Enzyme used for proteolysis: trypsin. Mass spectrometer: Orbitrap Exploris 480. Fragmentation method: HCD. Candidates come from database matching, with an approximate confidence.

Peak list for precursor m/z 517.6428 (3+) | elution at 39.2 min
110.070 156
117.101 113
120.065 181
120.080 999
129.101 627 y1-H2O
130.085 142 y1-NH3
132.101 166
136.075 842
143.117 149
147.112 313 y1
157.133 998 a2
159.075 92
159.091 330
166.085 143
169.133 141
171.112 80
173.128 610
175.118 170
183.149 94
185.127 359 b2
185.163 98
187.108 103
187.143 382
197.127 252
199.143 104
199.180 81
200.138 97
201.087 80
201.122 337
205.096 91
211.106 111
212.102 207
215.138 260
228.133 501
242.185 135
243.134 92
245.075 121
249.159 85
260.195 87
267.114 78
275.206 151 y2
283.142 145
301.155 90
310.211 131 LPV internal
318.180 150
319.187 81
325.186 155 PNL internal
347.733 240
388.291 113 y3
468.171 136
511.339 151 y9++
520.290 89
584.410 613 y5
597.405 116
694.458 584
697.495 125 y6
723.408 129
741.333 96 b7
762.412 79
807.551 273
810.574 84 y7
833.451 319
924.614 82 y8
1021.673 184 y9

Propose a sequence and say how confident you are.
ALEDTPNLLPVLKK (0.99)